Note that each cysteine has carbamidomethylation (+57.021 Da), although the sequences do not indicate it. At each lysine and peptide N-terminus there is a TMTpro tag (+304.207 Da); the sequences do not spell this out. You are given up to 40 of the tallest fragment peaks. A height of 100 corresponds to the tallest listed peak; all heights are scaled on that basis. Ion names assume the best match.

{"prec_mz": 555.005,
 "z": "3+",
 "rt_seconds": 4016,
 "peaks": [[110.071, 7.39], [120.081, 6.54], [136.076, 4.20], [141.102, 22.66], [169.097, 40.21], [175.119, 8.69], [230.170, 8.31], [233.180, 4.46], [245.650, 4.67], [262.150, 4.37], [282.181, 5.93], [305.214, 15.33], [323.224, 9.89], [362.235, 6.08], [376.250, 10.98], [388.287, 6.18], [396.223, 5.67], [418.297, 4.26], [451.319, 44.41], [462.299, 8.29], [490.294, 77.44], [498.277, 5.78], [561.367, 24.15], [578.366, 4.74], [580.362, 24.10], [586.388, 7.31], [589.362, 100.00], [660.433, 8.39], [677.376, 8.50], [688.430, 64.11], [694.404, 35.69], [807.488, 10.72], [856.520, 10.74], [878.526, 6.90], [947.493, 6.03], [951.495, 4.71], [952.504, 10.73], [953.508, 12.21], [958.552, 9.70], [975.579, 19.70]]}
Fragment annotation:
| m/z | ion |
|---|---|
| 451.319 | y1 +K |
| 580.362 | y2 +E |
| 694.404 | y3 +N |
| 807.488 | y4 +L |
| 878.526 | y5 +A |
| 975.579 | y6 +P |
| 362.235 | b1 +G |
| 490.294 | b2 +Q |
| 589.362 | b3 +V |
| 688.430 | b4 +V |
| 856.520 | b6 +PA |
| 677.376 | y3-NH3 |
| 958.552 | y6-NH3 |
| 462.299 | a2 |
| 561.367 | a3 |
| 660.433 | a4 |
| 141.102 | internal-PA-CO |
| 169.097 | internal-PA |
| 282.181 | internal-PAL |
| 396.223 | internal-PALN |
| 305.214 | cleaved tag |
Match: GQVVPALNEK [secure]
Mods: only the fixed ones
Formula: C62[13C]14H129N15[15N]4O21
Monoisotopic mass: 1661.9962 Da
Explained intensity: 81%
Backbone bonds with an ion: 9 of 9
Measured neutral mass: 1661.993 Da
Order not fixed by the main ion series: none

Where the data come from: Sampled organism(s): Homo sapiens. Peptides were generated by digestion with trypsin. Run on Orbitrap Exploris 480, fragmented with HCD.